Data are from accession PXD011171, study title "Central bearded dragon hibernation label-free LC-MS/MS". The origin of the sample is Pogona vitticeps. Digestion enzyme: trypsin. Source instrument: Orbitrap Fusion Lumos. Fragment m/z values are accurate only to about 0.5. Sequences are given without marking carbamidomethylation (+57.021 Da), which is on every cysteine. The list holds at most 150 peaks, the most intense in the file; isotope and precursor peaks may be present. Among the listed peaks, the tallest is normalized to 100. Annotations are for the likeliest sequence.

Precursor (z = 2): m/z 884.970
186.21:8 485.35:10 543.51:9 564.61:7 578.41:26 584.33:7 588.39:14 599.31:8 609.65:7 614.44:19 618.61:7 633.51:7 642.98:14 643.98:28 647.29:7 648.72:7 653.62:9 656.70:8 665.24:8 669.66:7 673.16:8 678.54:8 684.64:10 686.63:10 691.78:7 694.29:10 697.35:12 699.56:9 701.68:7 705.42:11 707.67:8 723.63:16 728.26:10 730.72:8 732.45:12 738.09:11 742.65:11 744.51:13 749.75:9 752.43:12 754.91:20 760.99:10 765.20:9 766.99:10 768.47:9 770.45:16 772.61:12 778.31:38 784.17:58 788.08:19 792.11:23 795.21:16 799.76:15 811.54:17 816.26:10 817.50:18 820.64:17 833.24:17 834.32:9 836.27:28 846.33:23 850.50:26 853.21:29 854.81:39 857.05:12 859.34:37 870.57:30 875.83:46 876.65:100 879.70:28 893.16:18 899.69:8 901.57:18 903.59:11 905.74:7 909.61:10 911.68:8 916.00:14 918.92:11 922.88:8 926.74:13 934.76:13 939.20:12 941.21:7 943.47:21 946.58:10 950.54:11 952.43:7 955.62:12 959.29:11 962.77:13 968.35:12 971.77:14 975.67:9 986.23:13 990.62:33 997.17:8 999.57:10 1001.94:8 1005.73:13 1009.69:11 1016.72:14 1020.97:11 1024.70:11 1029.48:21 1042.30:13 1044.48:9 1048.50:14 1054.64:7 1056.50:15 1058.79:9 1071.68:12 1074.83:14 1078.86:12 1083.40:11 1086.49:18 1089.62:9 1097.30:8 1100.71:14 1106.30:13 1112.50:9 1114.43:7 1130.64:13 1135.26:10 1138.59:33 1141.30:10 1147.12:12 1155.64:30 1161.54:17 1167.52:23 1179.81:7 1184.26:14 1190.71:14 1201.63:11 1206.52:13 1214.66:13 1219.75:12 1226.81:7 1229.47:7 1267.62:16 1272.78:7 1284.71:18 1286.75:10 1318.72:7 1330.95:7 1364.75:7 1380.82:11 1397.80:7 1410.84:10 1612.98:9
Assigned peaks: 1155.64 y11, 578.41 y11(2+), 1284.71 y12, 642.98 y12(2+), 1397.80 y13, 699.56 y13(2+), 792.11 y15(2+), 485.35 b5, 614.44 b6, 1100.71 b11, 599.31 b12(2+), 1410.84 b14, 1138.59 y11-NH3, 694.29 b7-NH3, 875.83 prec-H2O(2+)
Shortlist: {"SVGKIEPSSQSPGRSPR": "fairly confident, 90%"}
Modified residues: none
Bonds covered: 7 of 16
Residues the ladder does not order: S1-V2, G3-K4, P7-S11, G13-R14, S15-R17